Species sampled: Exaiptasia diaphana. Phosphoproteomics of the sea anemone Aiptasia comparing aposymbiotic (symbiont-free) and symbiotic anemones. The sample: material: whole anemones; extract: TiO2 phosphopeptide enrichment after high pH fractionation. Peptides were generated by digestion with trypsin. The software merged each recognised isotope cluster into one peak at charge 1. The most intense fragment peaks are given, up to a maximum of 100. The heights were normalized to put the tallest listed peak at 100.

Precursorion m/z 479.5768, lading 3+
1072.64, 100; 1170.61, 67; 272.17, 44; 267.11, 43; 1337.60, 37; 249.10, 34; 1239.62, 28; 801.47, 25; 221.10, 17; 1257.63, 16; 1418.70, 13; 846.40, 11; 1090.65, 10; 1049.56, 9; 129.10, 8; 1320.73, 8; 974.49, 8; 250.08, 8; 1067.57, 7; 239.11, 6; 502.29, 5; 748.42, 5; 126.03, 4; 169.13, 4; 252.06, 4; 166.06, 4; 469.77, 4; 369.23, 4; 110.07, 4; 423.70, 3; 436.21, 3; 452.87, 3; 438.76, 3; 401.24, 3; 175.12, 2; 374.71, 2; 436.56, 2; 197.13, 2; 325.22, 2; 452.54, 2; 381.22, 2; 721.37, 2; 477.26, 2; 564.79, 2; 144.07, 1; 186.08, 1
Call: EHPVKPPRGS(+79.97)PR [high]
Calculated mass: 1435.7085 Da
Mass error: +0.0 ppm
Intensity explained: 61%
Backbone bonds with an ion: 6 of 11
Neutral mass: 1435.709 Da
Order not shown by the fragments: P3-V4, P6-S10
Assigned peaks: imm H = 110.07, internal PV-CO = 169.13, y1 = 175.12, internal PV = 197.13, a2 = 239.11, b2-H2O = 249.10, b2 = 267.11, y2 = 272.17, internal PVK = 325.22, y7-H3PO4++ = 374.71, y7++ = 423.70, y11+++ = 436.56, y8-H3PO4++ = 438.76, y7-H3PO4 = 748.42, y7 = 846.40, y8 = 974.49, b10-H3PO4 = 1067.57, y10-H3PO4 = 1072.64, y10 = 1170.61